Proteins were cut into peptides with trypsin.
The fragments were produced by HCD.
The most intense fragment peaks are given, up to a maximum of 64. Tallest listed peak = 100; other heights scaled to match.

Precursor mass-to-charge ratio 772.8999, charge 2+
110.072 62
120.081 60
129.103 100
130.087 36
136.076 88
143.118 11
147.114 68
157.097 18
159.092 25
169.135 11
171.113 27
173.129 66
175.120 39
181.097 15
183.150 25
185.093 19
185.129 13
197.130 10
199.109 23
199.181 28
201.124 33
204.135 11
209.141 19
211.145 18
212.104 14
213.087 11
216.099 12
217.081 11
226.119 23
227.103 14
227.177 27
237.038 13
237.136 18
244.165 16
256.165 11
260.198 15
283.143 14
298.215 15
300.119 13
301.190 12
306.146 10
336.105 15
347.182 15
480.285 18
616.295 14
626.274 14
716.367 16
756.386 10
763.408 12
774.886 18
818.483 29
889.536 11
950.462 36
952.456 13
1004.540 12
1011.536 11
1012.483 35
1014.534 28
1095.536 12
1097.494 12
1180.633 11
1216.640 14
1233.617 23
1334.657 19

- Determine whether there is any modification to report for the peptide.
  No, there is none to report.

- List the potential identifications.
  LPTGGDDAPQIGYIK
Estimated confidence: near certain, 99%

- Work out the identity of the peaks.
  129.103 -> y1-H2O | 130.087 -> y1-NH3 | 136.076 -> imm(Y) | 147.114 -> y1 | 183.150 -> a2 | 211.145 -> b2 | 216.099 -> int(TGG) | 260.198 -> y2 | 480.285 -> y4 | 716.367 -> y14 2+ | 818.483 -> y7 | 1004.540 -> y9 | 1233.617 -> y12 | 1334.657 -> y13

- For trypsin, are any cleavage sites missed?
  The peptide contains none.